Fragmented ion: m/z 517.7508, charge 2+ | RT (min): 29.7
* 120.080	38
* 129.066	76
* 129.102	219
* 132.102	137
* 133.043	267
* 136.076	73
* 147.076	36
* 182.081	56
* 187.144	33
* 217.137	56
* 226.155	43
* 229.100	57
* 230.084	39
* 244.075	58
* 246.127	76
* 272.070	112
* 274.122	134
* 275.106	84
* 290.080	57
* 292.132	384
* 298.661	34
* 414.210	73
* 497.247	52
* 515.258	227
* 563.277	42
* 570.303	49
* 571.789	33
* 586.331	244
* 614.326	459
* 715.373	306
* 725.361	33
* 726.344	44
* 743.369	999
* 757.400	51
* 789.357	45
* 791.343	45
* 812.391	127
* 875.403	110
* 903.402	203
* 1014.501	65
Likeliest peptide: RQETVEC[Carbamidomethyl]L, 99%
Mods: carbamidomethylation on C7; Calculated monoisotopic mass: 1033.4862 Da; Precursor mass error: +0.8 ppm; Intensity explained: 73%; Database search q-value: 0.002; Neutral mass: 1033.487 Da; Termini: one end was not made by the enzyme; Stretches of unproven order: R1-E3
Peak assignments:
* 743.369 = b6
* 614.326 = b5
* 292.132 = y2
* 715.373 = a6
* 133.043 = imm. C(cam)
* 586.331 = a5
* 515.258 = b4
* 903.402 = b7
* 132.102 = y1
* 274.122 = y2-H2O
* 272.070 = EC[Carbamidomethyl]-H2O internal
* 875.403 = a7
* 414.210 = b3
* 290.080 = EC[Carbamidomethyl] internal
* 497.247 = b4-H2O
* 726.344 = b6-NH3
* 298.661 = b5-H2O(2+)
* 725.361 = b6-H2O

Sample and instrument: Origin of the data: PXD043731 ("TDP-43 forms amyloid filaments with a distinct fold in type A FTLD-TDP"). Species sampled: Homo sapiens. Digestion was done with chymotrypsin. Instrument and fragmentation method: Orbitrap Eclipse, HCD.